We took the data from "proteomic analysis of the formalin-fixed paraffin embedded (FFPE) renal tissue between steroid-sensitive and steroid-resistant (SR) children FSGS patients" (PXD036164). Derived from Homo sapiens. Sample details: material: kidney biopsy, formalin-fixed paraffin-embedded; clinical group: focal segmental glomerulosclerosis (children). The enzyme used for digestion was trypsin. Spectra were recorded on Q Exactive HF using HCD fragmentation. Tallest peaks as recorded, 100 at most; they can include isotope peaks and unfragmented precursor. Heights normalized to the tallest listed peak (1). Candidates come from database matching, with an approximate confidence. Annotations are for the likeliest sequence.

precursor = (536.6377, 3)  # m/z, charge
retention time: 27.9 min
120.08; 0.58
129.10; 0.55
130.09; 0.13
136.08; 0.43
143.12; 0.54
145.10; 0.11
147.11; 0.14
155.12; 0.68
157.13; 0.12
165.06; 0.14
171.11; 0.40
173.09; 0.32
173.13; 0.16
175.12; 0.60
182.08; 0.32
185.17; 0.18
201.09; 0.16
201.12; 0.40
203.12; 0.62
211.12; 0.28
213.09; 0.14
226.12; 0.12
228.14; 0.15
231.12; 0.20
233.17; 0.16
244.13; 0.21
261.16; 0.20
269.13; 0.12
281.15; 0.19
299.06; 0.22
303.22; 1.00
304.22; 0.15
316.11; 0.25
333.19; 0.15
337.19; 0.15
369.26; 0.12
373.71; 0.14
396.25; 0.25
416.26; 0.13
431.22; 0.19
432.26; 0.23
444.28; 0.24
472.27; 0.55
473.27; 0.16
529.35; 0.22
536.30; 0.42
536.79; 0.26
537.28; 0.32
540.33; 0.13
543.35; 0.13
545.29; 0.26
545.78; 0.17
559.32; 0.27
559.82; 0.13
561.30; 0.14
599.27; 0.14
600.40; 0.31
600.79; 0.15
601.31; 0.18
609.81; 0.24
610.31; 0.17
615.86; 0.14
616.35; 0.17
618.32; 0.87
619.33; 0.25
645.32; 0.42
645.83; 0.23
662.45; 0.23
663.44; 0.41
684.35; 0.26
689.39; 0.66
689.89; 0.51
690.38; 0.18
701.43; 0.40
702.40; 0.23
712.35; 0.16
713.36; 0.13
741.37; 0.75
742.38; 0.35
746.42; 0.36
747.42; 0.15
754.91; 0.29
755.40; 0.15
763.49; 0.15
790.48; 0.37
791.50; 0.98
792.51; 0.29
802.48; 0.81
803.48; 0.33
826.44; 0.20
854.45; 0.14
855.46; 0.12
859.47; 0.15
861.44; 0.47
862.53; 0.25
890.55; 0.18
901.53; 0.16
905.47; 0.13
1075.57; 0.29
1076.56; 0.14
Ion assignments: no assignments
Candidates, best first: not identified
Observed mass: 1606.891 Da